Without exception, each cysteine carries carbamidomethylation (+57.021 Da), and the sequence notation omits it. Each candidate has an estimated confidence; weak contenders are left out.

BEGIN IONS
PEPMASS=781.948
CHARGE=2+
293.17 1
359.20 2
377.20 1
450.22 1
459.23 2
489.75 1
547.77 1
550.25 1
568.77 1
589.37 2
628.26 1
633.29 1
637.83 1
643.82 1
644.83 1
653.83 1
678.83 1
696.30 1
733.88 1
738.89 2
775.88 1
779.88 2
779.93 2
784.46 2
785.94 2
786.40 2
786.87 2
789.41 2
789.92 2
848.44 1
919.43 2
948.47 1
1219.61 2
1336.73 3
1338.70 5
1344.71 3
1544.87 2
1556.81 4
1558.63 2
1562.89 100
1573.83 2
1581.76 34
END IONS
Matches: {"LIYKASTLASGVPSR": 0.40, "none of these": 0.60}
Precursor neutral mass: 1561.881 Da
Annotated peaks: 359.20 y3, 1336.73 y13, 589.37 b5, 1562.89 parent

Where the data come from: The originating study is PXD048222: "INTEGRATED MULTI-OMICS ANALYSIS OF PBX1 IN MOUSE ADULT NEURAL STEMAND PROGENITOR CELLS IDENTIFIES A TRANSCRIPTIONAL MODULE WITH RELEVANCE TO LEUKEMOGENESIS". Source species: Mus musculus. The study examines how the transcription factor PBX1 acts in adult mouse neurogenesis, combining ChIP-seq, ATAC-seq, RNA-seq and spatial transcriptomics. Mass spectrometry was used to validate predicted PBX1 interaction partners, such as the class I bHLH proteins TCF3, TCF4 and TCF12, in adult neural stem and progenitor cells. Proteolysis was carried out with trypsin. Spectra were acquired on timsTOF Pro 2. Charge deconvolution was applied to those fragments whose charge was readable.